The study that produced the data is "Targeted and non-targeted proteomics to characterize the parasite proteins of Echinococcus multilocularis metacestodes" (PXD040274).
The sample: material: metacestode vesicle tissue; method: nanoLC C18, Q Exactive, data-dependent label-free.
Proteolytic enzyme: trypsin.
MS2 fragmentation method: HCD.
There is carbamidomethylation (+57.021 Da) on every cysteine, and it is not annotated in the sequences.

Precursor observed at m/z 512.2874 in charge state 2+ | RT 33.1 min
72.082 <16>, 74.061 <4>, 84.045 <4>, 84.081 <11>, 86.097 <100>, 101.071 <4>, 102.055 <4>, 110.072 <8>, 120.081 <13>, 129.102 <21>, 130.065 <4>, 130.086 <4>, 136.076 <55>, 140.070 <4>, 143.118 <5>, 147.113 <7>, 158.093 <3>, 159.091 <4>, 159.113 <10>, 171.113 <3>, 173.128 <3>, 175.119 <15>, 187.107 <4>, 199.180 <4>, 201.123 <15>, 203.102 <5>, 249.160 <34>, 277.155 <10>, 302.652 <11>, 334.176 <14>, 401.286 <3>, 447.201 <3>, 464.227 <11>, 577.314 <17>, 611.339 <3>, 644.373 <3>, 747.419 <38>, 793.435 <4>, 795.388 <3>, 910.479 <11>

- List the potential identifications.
  #1 IYGILGTMR - 0.99

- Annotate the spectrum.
  86.097 = imm. L/I, 136.076 = imm. Y, 747.419 = y7, 249.160 = a2, 577.314 = y5, 175.119 = y1, 334.176 = b3, 910.479 = y8, 464.227 = y4, 277.155 = b2, 143.118 = internal GI-CO, 74.061 = imm. T, 158.093 = y1-NH3, 171.113 = internal GI, 447.201 = y4-NH3